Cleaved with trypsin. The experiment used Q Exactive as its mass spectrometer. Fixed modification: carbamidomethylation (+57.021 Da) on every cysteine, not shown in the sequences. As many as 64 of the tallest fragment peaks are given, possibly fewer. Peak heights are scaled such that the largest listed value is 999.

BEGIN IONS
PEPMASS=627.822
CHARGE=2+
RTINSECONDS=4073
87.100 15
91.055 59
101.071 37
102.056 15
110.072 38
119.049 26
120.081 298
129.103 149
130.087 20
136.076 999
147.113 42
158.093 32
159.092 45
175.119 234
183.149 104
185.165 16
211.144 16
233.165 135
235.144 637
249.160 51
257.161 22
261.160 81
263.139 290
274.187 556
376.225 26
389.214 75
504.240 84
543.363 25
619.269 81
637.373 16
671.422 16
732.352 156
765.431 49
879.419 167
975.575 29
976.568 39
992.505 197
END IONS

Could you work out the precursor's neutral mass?
1253.629 Da, where the mass equals 2 times (m/z − 1.00728).

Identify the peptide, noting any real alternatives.
YVLFLDDDVR
Assignment confidence: high, 99%

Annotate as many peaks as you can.
immonium F 120.081
immonium Y 136.076
y1-NH3 158.093
y1 175.119
int. LF-CO 233.165
a2 235.144
y2-NH3 257.161
int. LF 261.160
b2 263.139
y2 274.187
b3 376.225
y3 389.214
y4 504.240
y5 619.269
y6 732.352
y7 879.419
y8 992.505

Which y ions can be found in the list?
y1, y2, y3, y4, y5, y6, y7 and y8.

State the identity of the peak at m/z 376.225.
It is b3 at m/z 376.225: the first 3 residues (YVL), charge 1+.

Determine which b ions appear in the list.
b2 and b3.